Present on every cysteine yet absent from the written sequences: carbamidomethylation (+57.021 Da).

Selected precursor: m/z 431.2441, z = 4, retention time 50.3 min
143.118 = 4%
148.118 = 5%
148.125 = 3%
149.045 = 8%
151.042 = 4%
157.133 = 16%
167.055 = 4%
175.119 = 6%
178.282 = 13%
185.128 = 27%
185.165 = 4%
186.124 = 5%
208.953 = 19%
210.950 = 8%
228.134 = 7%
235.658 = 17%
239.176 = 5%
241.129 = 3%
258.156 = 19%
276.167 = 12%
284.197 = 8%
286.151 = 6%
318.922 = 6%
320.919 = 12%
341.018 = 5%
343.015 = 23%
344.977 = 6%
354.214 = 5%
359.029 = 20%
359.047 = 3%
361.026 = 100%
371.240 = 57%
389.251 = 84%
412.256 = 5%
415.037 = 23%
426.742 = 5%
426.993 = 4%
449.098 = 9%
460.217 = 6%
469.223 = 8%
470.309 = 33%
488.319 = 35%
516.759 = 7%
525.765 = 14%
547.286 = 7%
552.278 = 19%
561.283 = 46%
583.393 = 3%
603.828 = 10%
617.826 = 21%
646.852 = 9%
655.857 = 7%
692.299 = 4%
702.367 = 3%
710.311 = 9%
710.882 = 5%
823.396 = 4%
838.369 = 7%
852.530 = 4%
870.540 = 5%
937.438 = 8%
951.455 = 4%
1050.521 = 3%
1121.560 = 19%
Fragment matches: [(175.119, "y1"), (276.167, "y2"), (389.251, "y3"), (488.319, "y4"), (870.540, "y8"), (655.857, "y12^2"), (185.128, "b2"), (284.197, "b3"), (412.256, "b4"), (1050.521, "b10"), (525.765, "b10^2"), (1121.560, "b11"), (561.283, "b11^2"), (617.826, "b12^2"), (258.156, "y2-H2O"), (371.240, "y3-H2O"), (186.124, "y3-H2O^2"), (470.309, "y4-H2O"), (235.658, "y4-H2O^2"), (583.393, "y5-H2O"), (852.530, "y8-H2O"), (603.828, "y11-NH3^2"), (646.852, "y12-H2O^2"), (710.882, "y13-H2O^2"), (516.759, "b10-H2O^2"), (552.278, "b11-H2O^2"), (157.133, "a2"), (426.742, "prec-H2O^4"), (228.134, "int(VQ)"), (426.993, "prec-H2O^4+i")]
Possible identities:
- LAVQSTDHPTALVLTR - 0.99
PTMs: none; Elemental formula: C75H128N22O24; Calculated monoisotopic mass: 1720.9472 Da; Mass error: +0.1 ppm; Share of listed intensity explained: 59%; Bond coverage: 10 of 15; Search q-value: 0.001; Protein match: Transketolase (tkt, P45694); Measured neutral mass: 1720.947 Da; Order not fixed by the main ion series: L1-A2, S5-H8, P9-T10

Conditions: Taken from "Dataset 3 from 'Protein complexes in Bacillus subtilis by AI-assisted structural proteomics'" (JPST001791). The sample was sourced from Bacillus subtilis subsp. subtilis str. 168. Conditions of this sample: strain: 168; material: cells, soluble proteome; treatment: in-cell crosslinking with DSSO; extract: crosslinked peptides enriched by cation exchange and size exclusion chromatography. Cleaved with trypsin. The mass spectrometer used for acquisition was Orbitrap Fusion Lumos.